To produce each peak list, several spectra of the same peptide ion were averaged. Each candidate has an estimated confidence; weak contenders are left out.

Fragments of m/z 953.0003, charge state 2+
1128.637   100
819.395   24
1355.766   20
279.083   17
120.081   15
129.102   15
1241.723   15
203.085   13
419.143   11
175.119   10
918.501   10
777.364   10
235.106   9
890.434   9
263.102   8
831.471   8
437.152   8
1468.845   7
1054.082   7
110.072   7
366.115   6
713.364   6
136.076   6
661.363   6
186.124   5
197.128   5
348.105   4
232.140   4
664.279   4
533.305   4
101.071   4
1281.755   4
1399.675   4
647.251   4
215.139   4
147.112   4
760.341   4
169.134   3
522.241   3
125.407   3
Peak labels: y1 (175.119); y2 (232.140); y5 (533.305); y6 (661.363); y8 (831.471); y9 (918.501); y11 (1128.637); y12 (1241.723); y13 (1355.766); y14 (1468.845); b2 (279.083); b3 (366.115); b4 (437.152); b6 (664.279); b7 (777.364); b3-H2O (348.105); b4-H2O (419.143); b6-NH3 (647.251); b7-CH4SO (713.364); b7-NH3 (760.341); int. TL-H2O (197.128); int. TL (215.139); imm Q (101.071)
Peptide matches:
- MM[Oxidation]SALNLPLSGIQSTLGR (0.50)
- M[Oxidation]MSALNLPLSGIQSTLGR (0.45)
Protein match: Hydrogenase-1 large chain (hyaB, P0ACD8)
Species: Escherichia coli

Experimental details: Sample organism: Escherichia coli. The peptide ions were fragmented by HCD.